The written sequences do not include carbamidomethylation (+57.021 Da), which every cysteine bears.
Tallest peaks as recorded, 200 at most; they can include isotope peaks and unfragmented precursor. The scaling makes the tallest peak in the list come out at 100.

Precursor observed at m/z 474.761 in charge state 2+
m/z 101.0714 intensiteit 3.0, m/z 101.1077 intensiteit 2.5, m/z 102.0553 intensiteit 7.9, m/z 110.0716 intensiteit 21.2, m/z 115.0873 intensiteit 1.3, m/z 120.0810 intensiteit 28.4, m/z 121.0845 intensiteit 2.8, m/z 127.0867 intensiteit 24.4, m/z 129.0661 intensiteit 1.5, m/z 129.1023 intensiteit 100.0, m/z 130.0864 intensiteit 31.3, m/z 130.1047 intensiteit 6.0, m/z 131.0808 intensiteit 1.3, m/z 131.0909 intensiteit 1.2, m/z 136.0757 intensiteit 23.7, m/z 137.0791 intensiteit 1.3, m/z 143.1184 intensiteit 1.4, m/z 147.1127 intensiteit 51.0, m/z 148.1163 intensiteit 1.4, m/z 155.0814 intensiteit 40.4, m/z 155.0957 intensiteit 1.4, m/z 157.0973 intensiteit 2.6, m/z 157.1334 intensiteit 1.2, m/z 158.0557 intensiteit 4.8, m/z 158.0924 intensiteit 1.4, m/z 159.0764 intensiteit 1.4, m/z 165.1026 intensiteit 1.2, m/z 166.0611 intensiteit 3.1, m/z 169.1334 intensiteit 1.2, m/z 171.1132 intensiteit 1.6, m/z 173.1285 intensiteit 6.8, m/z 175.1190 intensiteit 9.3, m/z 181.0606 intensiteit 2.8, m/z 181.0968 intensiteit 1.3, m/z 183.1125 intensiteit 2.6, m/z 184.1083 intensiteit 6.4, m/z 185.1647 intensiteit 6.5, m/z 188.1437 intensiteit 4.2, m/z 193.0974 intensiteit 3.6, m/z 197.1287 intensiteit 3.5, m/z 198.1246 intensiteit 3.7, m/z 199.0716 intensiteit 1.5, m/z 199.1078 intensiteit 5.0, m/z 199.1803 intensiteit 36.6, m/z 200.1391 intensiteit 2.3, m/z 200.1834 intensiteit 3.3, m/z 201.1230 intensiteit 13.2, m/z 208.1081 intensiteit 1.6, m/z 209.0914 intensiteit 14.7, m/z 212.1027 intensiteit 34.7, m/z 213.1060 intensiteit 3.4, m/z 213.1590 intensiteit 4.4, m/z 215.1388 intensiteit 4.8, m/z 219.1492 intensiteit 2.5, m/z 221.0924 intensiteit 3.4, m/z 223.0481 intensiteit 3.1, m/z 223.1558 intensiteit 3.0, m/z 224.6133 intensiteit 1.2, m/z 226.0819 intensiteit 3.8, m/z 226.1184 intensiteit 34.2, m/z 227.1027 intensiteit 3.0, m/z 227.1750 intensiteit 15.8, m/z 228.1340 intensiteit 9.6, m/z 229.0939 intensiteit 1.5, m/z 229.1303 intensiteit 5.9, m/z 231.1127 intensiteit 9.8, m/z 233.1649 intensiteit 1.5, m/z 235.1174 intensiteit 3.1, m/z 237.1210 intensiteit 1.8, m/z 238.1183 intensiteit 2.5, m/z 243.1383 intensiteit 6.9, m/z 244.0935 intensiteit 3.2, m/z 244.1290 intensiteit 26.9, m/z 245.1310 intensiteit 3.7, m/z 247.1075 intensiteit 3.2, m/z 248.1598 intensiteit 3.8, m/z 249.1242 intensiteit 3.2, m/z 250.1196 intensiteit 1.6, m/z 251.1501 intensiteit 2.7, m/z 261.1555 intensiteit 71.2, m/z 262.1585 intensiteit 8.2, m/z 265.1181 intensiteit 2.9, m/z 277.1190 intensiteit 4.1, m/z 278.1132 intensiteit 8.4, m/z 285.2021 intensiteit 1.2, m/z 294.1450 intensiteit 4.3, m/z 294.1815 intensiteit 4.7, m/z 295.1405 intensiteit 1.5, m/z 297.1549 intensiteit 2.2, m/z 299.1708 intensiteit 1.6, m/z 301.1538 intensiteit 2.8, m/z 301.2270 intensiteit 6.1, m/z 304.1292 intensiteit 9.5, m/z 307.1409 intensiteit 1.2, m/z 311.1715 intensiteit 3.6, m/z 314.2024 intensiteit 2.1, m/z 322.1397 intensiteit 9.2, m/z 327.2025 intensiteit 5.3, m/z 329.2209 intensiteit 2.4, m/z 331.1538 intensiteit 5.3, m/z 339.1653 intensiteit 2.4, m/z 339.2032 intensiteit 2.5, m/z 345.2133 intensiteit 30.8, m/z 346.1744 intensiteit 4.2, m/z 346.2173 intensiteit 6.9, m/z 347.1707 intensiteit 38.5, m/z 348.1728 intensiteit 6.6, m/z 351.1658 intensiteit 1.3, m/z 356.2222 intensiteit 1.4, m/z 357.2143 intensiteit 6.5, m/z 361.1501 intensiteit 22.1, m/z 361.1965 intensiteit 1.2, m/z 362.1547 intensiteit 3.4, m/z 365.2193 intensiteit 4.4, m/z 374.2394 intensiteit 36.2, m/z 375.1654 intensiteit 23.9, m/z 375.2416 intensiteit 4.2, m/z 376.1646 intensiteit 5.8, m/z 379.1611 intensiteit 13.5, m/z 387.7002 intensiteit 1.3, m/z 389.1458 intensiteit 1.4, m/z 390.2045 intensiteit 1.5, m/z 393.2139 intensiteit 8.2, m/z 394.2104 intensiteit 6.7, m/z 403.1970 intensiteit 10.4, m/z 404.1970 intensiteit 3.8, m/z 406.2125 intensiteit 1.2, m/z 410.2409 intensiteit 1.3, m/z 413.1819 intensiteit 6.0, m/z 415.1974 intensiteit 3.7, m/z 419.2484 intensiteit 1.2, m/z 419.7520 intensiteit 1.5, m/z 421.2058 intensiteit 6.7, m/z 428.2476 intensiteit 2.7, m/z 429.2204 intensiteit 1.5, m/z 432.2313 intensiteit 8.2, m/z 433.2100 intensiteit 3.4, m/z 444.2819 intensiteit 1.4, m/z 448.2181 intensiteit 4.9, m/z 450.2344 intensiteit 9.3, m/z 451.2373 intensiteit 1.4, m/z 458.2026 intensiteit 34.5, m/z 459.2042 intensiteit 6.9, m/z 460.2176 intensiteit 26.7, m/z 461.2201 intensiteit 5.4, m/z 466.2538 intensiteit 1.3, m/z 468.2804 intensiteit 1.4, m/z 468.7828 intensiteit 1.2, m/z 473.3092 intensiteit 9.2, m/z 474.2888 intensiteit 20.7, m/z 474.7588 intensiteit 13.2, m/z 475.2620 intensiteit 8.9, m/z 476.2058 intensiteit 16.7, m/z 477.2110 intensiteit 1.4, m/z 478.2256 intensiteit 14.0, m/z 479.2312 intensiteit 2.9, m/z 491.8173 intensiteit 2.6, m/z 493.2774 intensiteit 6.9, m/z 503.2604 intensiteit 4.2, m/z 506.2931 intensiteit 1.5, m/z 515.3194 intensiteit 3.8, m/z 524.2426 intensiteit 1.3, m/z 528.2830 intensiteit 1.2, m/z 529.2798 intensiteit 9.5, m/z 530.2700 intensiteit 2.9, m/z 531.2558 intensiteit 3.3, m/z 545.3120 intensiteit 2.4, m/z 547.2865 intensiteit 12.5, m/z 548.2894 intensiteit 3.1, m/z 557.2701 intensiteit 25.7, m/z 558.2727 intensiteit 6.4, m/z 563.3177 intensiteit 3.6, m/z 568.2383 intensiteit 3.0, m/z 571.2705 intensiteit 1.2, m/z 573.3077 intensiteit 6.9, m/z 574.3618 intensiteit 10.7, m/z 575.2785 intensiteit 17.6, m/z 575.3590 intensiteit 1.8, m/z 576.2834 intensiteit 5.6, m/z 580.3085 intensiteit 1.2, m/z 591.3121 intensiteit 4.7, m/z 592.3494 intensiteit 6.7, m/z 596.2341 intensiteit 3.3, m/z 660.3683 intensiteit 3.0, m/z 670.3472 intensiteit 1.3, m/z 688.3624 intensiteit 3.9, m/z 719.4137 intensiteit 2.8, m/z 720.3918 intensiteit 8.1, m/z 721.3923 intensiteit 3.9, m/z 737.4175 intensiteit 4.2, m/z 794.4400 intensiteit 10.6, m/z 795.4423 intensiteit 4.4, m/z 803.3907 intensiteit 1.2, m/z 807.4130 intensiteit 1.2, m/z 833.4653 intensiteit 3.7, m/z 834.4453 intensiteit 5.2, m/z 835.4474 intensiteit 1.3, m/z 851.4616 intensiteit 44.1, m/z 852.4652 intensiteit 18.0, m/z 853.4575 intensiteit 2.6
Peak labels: 129.1023 y(1)-H2O, 261.1555 y(2), 147.1127 y(1), 851.4616 y(8), 155.0814 b(2), 347.1707 a(4), 374.2394 y(3), 212.1027 b(3), 458.2026 b(5)-H2O, 130.0864 y(1)-NH3, 244.1290 y(2)-NH3, 557.2701 b(6)-H2O, 127.0867 a(2), 375.1654 b(4), 136.0757 imm. Y, 852.4652 y(8) M+1, 575.2785 b(6), 379.1611 internal-GGYT, 201.1230 internal-TV, 474.7588 precursor++, 547.2865 a(6), 794.4400 y(7), 228.1340 internal-IN, 304.1292 internal-GYT-H2O, 322.1397 internal-GYT, 475.2620 precursor++ M+1, 278.1132 internal-GGY, 262.1585 y(2) M+1, 720.3918 y(6)-NH3, 459.2042 b(5)-H2O M+1, 173.1285 internal-TV-CO, 421.2058 internal-GYTV, 348.1728 a(4) M+1, 357.2143 y(3)-NH3, 185.1647 internal-VI-CO, 184.1083 a(3), 558.2727 b(6)-H2O M+1, 130.1047 y(1)-H2O M+1, 576.2834 b(6) M+1, 327.2025 internal-VIN, 213.1590 internal-VI, 795.4423 y(7) M+1, 737.4175 y(6), 375.2416 y(3) M+1, 688.3624 b(7), 721.3923 y(6)-NH3 M+1, 245.1310 y(2)-NH3 M+1, 193.0974 internal-GY-CO, 213.1060 b(3) M+1, 221.0924 internal-GY, 247.1075 internal-YT-H2O, 548.2894 a(6) M+1, 660.3683 a(7), 265.1181 internal-YT, 719.4137 y(6)-H2O, 428.2476 internal-TVIN, 183.1125 internal-TV-H2O, 101.1077 imm. K, 200.1391 internal-IN-CO, 237.1210 internal-YT-CO, 148.1163 y(1) M+1, 137.0791 imm. Y M+1, 131.0909 y(1)-NH3 M+1
Top candidate: PGGYTVINK
Confidence: 99%
Modifications: none
Molecular formula: C43H69N11O13
Calculated mass: 947.5076 Da
Share of listed intensity explained: 56%
Bond coverage: 7 of 8
From protein: Homogentisate 1,2-dioxygenase (HGD, Q93099)

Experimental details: Sample origin: Homo sapiens. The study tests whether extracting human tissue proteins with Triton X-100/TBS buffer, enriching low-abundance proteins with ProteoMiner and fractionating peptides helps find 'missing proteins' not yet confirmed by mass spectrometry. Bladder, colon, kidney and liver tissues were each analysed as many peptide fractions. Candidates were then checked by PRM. The sample: material: liver tissue; method: LC-MS/MS, Q Exactive HF. Fragmentation mode: HCD.